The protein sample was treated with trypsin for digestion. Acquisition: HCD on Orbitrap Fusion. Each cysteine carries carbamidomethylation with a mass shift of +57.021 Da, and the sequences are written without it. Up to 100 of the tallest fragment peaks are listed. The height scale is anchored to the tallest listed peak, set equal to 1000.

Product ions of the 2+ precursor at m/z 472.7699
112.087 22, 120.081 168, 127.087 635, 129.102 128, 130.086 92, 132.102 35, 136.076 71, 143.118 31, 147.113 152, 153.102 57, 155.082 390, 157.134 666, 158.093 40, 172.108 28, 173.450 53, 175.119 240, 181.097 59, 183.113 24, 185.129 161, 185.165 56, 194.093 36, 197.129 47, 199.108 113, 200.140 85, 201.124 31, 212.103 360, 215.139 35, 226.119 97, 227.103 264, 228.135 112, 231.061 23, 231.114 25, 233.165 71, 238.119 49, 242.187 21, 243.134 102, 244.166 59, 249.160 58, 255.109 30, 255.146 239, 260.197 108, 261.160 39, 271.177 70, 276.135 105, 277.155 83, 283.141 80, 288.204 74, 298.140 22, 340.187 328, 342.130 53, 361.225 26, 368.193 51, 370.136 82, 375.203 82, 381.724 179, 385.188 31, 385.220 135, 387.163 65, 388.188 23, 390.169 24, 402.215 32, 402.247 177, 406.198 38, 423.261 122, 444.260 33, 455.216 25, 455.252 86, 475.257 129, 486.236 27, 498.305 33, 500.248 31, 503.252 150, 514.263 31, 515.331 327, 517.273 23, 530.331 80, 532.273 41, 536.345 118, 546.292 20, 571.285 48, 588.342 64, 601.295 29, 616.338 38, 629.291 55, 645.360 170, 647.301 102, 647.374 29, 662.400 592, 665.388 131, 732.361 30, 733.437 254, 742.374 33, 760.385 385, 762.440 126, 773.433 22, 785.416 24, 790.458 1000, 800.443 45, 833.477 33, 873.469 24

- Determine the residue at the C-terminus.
  The residue is arginine (R).

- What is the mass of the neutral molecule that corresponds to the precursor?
  First m/z − 1.00728, then × 2: 943.525 Da.

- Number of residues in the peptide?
  9 residues.

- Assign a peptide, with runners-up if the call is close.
  GPGAFINIR, probability 99%

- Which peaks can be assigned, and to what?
  imm R-NH3 112.087, imm F 120.081, a2 127.087, b2 155.082, y1-NH3 158.093, y1 175.119, b3-H2O 194.093, internal IN-CO 200.140, b3 212.103, internal PGA 226.119, internal IN 228.135, internal FI-CO 233.165, a4 255.146, internal FI 261.160, y2-NH3 271.177, internal GAF 276.135, b4 283.141, y2 288.204, internal FIN 375.203, y3-NH3 385.220, y3 402.247, y8++ 444.260, y4-NH3 498.305, y4 515.331, y5 662.400, y6 733.437, y7-NH3 773.433, y7 790.458

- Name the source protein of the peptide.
  Peptidase S8/S53 domain-containing protein (HMPREF0397_0100, D5RA65), residues 431 to 439.

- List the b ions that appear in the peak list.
  b2, b3 and b4.

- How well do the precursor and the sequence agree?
  From the calculated m/z, 472.7693, an error of +1.4 ppm follows.

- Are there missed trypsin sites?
  None present.